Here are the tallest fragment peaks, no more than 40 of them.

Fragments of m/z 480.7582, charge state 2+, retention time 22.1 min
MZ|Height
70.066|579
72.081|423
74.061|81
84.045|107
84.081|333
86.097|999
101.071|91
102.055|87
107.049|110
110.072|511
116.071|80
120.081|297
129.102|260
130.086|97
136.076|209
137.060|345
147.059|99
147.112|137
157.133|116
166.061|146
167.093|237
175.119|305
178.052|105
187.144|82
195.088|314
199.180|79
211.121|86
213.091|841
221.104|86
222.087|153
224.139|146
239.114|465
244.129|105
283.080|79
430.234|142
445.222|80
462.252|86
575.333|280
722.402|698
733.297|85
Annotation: a1 = 74.061 | imm. L/I = 86.097 | imm. H = 110.072 | imm. F = 120.081 | y1 = 175.119 | a2 = 211.121 | b2-18 = 221.104 | b2 = 239.114 | y6^2 = 430.234 | y3-17 = 445.222 | y3 = 462.252 | y4 = 575.333 | y5 = 722.402
Peptide matches: {"THFLC(+71.04)LR": "75%"}
Precursor neutral mass: 959.502 Da

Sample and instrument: Organism: Plasmodium falciparum D10. Experimental condition: strain: D10; material: asexual erythrocytic stage parasites (saponin-isolated); genotype: expressing HA-tagged PfNEDD8; treatment: anti-HA immunoprecipitation; medium: RPMI1640-albumax in human erythrocytes; time: asynchronous culture; extract: anti-HA immunoprecipitate, in-gel trypsin digest. The digesting enzyme was trypsin. Acquisition details: instrument Q Exactive HF, fragmentation HCD.